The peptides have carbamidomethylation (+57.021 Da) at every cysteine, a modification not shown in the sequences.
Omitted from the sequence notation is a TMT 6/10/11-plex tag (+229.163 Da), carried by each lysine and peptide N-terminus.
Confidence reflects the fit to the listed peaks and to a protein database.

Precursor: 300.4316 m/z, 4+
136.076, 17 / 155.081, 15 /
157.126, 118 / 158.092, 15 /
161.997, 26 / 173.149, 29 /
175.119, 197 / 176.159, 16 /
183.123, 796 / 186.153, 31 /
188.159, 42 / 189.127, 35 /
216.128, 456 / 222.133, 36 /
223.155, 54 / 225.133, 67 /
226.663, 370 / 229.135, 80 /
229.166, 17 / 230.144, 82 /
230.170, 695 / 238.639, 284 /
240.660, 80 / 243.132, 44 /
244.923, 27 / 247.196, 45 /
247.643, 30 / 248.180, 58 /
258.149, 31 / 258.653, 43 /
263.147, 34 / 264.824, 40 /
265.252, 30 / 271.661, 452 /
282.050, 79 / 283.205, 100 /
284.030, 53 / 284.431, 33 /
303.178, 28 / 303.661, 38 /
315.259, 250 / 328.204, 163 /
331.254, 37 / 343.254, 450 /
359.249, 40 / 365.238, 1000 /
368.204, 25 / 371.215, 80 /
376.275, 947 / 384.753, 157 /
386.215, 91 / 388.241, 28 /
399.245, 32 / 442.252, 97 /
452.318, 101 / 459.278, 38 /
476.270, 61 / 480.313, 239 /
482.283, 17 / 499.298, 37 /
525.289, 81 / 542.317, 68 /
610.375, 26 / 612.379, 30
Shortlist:
1. LHIM[+15.9949]AGRR (prob. 0.99)
Chemical formula: C48[13C]4H92N17[15N]O12S; Theoretical neutral mass: 1197.6967 Da; Precursor mass error: +0.5 ppm; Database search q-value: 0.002; Source protein: Hemopexin (HPX, P02790); Protein positions: 372-379; Neutral mass: 1197.697 Da; Stretches of unproven order: G6-R7
Fragment assignments: cleaved tag = 230.170, y5-CH4SO 2+ = 271.661, b1 = 343.254, a1 = 315.259, b2 = 480.313, y1 = 175.119, a2 = 452.318, y4-NH3 = 442.252, y4 2+ = 230.144, y3-NH3 = 371.215, b2 2+ = 240.660, y5-CH4SO = 542.317, y4 = 459.278, y5 2+ = 303.661, p-CH4SO 4+ = 284.431, y3 = 388.241, y1-NH3 = 158.092

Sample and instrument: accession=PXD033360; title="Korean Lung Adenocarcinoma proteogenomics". Origin (species): Homo sapiens. Conditions of this sample: material: lung tissue; clinical group: never-smoker lung adenocarcinoma without EGFR or ALK alteration; extract: tryptic peptides, high-pH reversed-phase fraction, global proteome; fraction: 22. Proteins were cut into peptides with trypsin. Instrument = Q Exactive; fragmentation = HCD.